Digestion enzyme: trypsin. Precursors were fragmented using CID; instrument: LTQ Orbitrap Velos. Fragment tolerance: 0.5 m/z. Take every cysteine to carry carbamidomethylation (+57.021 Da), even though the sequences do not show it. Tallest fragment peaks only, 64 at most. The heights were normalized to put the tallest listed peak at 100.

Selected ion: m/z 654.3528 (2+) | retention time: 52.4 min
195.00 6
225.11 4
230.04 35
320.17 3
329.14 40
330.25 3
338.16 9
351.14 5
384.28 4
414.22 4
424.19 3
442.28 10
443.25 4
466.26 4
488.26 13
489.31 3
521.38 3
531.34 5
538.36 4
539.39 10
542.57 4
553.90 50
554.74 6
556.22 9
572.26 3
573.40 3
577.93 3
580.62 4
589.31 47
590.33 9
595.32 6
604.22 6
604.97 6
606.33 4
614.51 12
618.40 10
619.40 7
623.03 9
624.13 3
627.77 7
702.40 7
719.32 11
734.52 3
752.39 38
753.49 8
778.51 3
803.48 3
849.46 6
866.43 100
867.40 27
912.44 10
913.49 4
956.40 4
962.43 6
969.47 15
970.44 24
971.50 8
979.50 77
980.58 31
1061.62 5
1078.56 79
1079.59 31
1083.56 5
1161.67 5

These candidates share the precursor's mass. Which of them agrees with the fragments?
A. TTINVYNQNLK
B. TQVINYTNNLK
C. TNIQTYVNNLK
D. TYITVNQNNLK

Pick B, TQVINYTNNLK.

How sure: 99%
Interpreted peaks:
- 488.26: y4
- 589.31: y5
- 752.39: y6
- 866.43: y7
- 979.50: y8
- 1078.56: y9
- 230.04: b2
- 329.14: b3
- 442.28: b4
- 556.22: b5
- 719.32: b6
- 1161.67: b10
- 572.26: y5-NH3
- 849.46: y7-NH3
- 962.43: y8-NH3
- 1061.62: y9-NH3
- 424.19: b4-H2O
- 538.36: b5-H2O
- 702.40: b6-NH3
- 803.48: b7-NH3
- 414.22: a4
- 443.25: b4+i
- 489.31: y4+i
- 590.33: y5+i
- 753.49: y6+i
- 867.40: y7+i
- 980.58: y8+i
- 1079.59: y9+i